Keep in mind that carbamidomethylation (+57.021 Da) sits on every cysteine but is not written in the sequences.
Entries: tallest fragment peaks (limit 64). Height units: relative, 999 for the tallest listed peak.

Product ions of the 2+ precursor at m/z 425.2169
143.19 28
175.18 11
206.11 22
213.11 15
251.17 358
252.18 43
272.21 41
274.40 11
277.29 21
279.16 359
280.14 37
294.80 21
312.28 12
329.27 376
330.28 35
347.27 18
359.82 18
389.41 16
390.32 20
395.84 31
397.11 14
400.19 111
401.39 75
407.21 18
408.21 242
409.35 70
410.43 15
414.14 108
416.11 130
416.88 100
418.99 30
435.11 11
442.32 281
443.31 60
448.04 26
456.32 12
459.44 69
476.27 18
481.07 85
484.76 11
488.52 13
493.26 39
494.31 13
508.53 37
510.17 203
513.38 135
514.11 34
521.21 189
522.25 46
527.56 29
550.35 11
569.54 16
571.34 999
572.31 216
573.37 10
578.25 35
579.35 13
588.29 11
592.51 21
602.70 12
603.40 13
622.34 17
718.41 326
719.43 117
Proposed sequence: MFELGPR 0.99
Chemical formula: C38H60N10O10S
Precursor mass error: -2.6 ppm
Matched intensity: 70%
Backbone bonds with an ion: 5 of 6
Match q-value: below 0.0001
Precursor neutral mass: 848.419 Da
Stretches of unproven order: P6-R7
Peak assignments:
| m/z | ion |
|---|---|
| 571.34 | y5+ |
| 329.27 | y3+ |
| 279.16 | b2+ |
| 251.17 | a2+ |
| 718.41 | y6+ |
| 442.32 | y4+ |
| 408.21 | b3+ |
| 572.31 | y5+ isotope |
| 521.21 | b4+ |
| 416.11 | parent-H2O++ |
| 719.43 | y6+ isotope |
| 409.35 | b3+ isotope |
| 443.31 | y4+ isotope |
| 522.25 | b4+ isotope |
| 272.21 | y2+ |
| 493.26 | a4+ |
| 578.25 | b5+ |
| 579.35 | b5+ isotope |

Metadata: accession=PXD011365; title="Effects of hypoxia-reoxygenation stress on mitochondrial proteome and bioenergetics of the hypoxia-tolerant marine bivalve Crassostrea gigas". Derived from Magallana gigas. Sample details: material: gill mitochondria; extract: phosphoprotein-enriched mitochondrial proteins. Protease used: trypsin. The fragment scans are low resolution (about ±0.5 m/z).